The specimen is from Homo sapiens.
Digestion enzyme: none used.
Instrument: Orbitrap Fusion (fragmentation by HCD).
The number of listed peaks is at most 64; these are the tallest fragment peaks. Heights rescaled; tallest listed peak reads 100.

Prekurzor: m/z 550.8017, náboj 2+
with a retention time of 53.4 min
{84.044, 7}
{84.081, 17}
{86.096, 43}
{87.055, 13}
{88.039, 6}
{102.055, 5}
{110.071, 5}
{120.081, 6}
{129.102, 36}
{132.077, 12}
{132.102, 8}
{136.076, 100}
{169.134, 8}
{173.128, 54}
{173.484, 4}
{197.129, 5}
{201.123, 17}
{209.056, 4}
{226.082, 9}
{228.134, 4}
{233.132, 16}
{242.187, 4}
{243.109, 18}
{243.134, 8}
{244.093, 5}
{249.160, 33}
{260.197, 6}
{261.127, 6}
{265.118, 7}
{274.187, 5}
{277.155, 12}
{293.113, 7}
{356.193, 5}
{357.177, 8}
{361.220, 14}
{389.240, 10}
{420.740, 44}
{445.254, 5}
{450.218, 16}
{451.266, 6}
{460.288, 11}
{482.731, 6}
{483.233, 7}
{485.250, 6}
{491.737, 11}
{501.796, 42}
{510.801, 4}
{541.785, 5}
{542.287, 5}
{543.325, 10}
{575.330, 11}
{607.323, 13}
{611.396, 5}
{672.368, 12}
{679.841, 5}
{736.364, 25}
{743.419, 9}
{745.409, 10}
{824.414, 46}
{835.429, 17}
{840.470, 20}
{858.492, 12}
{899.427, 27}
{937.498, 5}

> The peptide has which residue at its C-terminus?
Leucine or isoleucine [L/I].

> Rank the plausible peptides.
NQINELKEL, 0.99

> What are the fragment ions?
ion	m/z
y1 +L	132.102
y3 +KE	389.240
y6 +NEL	745.409
y7 +I	858.492
b2 +NQ	243.109
b3 +I	356.193
b8(2+)	485.250
y2-H2O	243.134
b2-NH3	226.082
a1	87.055
parent-NH3(2+)	542.287
internal INE	357.177
imm E-H2O	84.044
imm K-NH3	84.081
imm L/I	86.096
imm E	102.055
Likely co-fragmented peptide: SLYEM[Oxidation]VSRV, 2+, precursor 550.28. Ions: b2 201.123, y2 274.187, y3 361.220, y4 460.288, y5 607.323, y6 736.364, y7 899.427